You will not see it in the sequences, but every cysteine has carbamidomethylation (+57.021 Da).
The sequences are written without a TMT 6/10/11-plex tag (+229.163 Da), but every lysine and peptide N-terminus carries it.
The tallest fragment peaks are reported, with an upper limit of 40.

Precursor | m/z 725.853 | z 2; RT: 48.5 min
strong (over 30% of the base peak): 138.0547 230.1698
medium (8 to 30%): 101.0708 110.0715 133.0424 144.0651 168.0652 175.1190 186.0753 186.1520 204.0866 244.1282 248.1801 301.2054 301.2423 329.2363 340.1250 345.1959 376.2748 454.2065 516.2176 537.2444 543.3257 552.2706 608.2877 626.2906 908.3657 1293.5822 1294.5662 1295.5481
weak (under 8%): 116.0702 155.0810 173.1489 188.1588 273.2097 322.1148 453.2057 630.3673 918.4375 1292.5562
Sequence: VVDSCQPTCR
Reliability: moderate
Observed mass: 1449.691 Da
Ion assignments: 175.12 is y1; 908.37 is y7; 329.24 is b1; 543.33 is b3; 630.37 is b4; 918.44 is b6; 516.22 is y4-NH3; 301.24 is a1; 101.07 is Imm-Q; 133.04 is Imm-C(cam); 230.17 is intact tag

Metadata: Species: Equus caballus. Protease for the digest: trypsin. Instrument = Q Exactive Plus.